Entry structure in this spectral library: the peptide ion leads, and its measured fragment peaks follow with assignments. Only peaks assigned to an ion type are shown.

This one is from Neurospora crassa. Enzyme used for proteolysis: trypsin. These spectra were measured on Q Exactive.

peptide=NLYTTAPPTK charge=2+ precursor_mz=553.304
129.103=24 y1-H2O,
130.087=6 y1-NH3,
136.076=34 imm. Y,
147.113=12 y1,
200.140=100 a2,
228.135=20 b2,
248.162=3 y2,
296.161=4 internal PPT,
345.216=9 y3,
391.198=7 b3,
424.258=11 y4-H2O,
442.267=74 y4,
513.304=6 y5,
614.349=6 y6,
715.400=10 y7,
878.461=10 y8
Match probability: 90%

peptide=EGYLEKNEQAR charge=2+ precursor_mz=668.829
102.056=2 a1,
136.076=100 imm. Y,
169.061=9 b2-H2O,
175.120=19 y1,
187.072=19 b2,
215.140=3 internal LE-CO,
243.134=8 internal LE,
246.157=3 y2,
249.160=9 internal YL-CO,
277.153=4 internal YL,
322.140=2 a3,
332.124=10 b3-H2O,
350.135=32 b3,
357.190=3 y3-NH3,
373.201=10 y6++,
374.215=12 y3,
428.719=4 y7-H2O++,
437.723=3 y7++,
445.208=2 b4-H2O,
485.249=3 y4-H2O,
494.262=11 y8++,
503.261=18 y4,
575.800=2 y9++,
600.272=7 y5-NH3,
604.304=3 y10++,
617.300=45 y5,
659.817=13 prec-H2O++,
728.372=3 y6-NH3,
745.396=64 y6,
856.429=13 y7-H2O,
857.412=9 y7-NH3,
874.439=74 y7,
987.519=27 y8
Match probability: 99%

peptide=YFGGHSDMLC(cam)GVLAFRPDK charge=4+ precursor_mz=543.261
104.054=2 imm. M,
110.072=10 imm. H,
120.081=41 imm. F,
129.103=13 y1-H2O,
130.087=6 y1-NH3,
133.044=11 imm. C(cam),
136.076=100 imm. Y,
147.113=5 y1,
157.134=4 internal LA-CO,
185.129=2 internal LA,
185.165=9 internal VL-CO,
213.160=8 internal VL,
218.060=6 internal C(cam)G,
252.109=2 internal GGH,
283.144=20 a2,
284.198=1 internal VLA,
304.175=1 internal FR,
311.140=2 b2,
317.129=10 internal C(cam)GV,
341.184=1 y3-H2O,
359.193=4 y3,
367.202=2 y6++,
375.215=5 internal AFR,
423.745=6 y7++,
488.298=1 internal LAFR,
515.295=4 y4,
516.258=2 internal FRPD,
645.346=2 y5-NH3,
662.366=14 y5,
715.381=2 y6-H2O,
716.372=2 y6-NH3,
733.399=33 y6,
764.298=2 b7,
846.489=26 y7,
877.320=1 b8-H2O,
895.338=2 b8,
945.541=5 y8,
1002.566=6 y9,
1162.606=2 y10
Match probability: 99%

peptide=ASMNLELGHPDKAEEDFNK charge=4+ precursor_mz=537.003
102.056=31 imm. E,
104.054=92 imm. M,
110.072=100 imm. H,
120.082=37 imm. F,
129.103=93 y1-H2O,
130.087=24 y1-NH3,
131.082=44 y2++,
147.113=37 y1,
159.077=38 b2,
244.131=11 y2-NH3,
261.157=24 y2,
300.155=10 internal ELG,
308.171=24 internal LGH,
391.196=36 y3-NH3,
408.223=27 y3,
437.214=10 internal ELGH,
523.251=14 y4,
596.779=22 y10++,
652.295=17 y5,
750.366=19 y13++,
781.330=9 y6,
814.874=10 y14++,
852.369=14 y7,
871.418=12 y15++,
980.459=10 y8,
1192.552=41 y10
Match probability: 99%